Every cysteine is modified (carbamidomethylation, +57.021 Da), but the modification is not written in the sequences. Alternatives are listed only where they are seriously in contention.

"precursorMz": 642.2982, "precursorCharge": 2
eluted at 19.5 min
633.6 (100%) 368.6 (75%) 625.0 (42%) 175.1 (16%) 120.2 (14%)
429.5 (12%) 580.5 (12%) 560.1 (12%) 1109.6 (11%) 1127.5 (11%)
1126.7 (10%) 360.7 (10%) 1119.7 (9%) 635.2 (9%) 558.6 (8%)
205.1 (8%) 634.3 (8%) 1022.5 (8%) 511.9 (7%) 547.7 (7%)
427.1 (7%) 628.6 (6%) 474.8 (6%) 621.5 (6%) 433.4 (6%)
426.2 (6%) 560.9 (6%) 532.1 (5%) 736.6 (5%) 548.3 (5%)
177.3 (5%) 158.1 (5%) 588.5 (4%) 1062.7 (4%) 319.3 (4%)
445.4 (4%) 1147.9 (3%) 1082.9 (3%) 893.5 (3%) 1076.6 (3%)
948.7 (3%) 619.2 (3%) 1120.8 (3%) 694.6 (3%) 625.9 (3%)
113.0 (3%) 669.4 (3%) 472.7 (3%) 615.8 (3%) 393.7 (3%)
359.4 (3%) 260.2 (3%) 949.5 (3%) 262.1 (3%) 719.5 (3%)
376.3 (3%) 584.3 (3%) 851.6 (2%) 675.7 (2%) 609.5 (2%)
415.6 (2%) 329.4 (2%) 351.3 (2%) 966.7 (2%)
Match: FGGGGGDRFGGGSR (99%)
Mods: none
Molecular formula: C53H78N20O18
Precursor mass error: +1.2 ppm
Intensity explained: 48%
Bond coverage: 4 of 13
Organism: Methylorubrum extorquens
Observed mass: 1282.582 Da
Order taken from the database: F1-G2, G3-D7, F9-S13
Assigned peaks:
y1+: 175.1
y6+: 580.5
y7+: 736.6
y7++: 368.6
b2+: 205.1
b7+: 548.3
b13+: 1109.6
y7-NH3+: 719.5
y12-NH3+: 1062.7
y13-NH3+: 1119.7
y13-H2O++: 560.1
a2+: 177.3
parent-H2O++: 633.6
y13-NH3+ isotope: 1120.8

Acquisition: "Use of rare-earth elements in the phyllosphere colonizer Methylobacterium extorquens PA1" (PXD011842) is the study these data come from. Biological source: Methylorubrum extorquens PA1. Experimental condition: strain: PA1; material: bacterial cells. The protease used was trypsin. MS instrument: Orbitrap Fusion | fragmentation: HCD. MS2 resolution: low (0.5 m/z tolerance).